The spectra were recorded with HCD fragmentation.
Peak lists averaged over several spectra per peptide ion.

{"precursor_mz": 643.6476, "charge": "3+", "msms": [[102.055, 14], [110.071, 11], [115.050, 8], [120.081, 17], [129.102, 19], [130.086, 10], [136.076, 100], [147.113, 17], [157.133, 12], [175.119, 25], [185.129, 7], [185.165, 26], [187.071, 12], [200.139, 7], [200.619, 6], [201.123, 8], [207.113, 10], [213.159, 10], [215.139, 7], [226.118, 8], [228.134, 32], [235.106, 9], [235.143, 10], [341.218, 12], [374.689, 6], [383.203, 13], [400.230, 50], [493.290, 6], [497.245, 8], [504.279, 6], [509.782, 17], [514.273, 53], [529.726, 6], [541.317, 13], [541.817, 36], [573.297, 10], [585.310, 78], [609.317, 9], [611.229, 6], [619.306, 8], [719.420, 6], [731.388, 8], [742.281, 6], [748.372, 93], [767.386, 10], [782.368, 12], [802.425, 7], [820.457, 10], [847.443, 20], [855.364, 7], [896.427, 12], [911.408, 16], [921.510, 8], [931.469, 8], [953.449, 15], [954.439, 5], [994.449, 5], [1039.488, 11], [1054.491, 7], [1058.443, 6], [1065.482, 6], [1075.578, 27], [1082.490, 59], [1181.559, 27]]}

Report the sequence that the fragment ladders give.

At charge 3+, a precursor m/z of 643.6476 gives a neutral mass of 1927.921 Da.

Series: y; read from: C-terminus; start: water plus a proton (19.018):
y1 175.119: +156.101 = R
y3 400.230: +225.111 = possibly P + Q (order not shown)
y4 514.273: +114.043 = N
y5 585.310: +71.037 = A
y6 748.372: +163.062 = Y
y7 847.443: +99.071 = V
From: last y ion; to: whole peptide (MH+); difference: 1081.49 = a gap (residues unknown)

b ladder (N-terminus first), start = proton (1.007):
b 115.050: +114.043 = tentatively N, or G + G
b 228.134: +113.084 = L/I
b 341.218: +113.084 = L/I
b 609.317: +268.099 = possibly H + M (order not shown)
b 767.386: +158.069 = possibly A + S, or G + T (order not shown)
b 896.427: +129.041 = E
b 953.449: +57.022 = G
b 1082.490: +129.041 = E
b 1181.559: +99.069 = V

What the steps support is [114.043]LL[268.099][158.069]EGEVYAN[225.111]R; they leave the rest open. L is written for L/I.

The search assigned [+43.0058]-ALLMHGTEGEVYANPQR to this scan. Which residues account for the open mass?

[+43.0058]-A weighs 114.043, for the gap of 114.043.
MH weighs 268.099, for the gap of 268.099.
GT weighs 158.069, for the gap of 158.069.
PQ weighs 225.111, for the gap of 225.111.
Whole peptide: calculated 1927.921 Da, measured 1927.921.

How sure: 99%
Identified fragments: 175.12 [y1] | 400.23 [y3] | 200.62 [y3 2+] | 514.27 [y4] | 585.31 [y5] | 748.37 [y6] | 374.69 [y6 2+] | 847.44 [y7] | 115.05 [b1] | 228.13 [b2] | 341.22 [b3] | 609.32 [b5] | 767.39 [b7] | 896.43 [b8] | 953.45 [b9] | 1082.49 [b10] | 1181.56 [b11] | 383.20 [y3-NH3] | 497.25 [y4-NH3] | 200.14 [a2] | 1054.49 [a10] | 187.07 [EG internal] | 207.11 [YA-CO internal] | 226.12 [PQ internal] | 235.11 [YA internal] | 102.06 [imm. E] | 110.07 [imm. H] | 136.08 [imm. Y] | 954.44 [b9 isotope]